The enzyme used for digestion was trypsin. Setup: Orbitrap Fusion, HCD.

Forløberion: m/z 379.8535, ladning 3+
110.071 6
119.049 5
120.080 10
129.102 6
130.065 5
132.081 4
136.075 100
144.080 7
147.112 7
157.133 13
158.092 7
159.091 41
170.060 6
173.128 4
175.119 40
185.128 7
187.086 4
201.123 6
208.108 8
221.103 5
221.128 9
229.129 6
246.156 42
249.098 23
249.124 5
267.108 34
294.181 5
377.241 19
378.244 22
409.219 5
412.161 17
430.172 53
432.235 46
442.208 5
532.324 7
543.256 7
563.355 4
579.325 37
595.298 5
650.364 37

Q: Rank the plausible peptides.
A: EHYLYWAR (99%)

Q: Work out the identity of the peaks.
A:
* 110.071 = Imm-H
* 136.075 = Imm-Y
* 158.092 = y1-NH3
* 159.091 = Imm-W
* 175.119 = y1
* 208.108 = y3-NH3++
* 229.129 = y2-NH3
* 246.156 = y2
* 249.098 = b2-H2O
* 267.108 = b2
* 412.161 = b3-H2O
* 430.172 = b3
* 432.235 = y3
* 543.256 = b4
* 595.298 = y4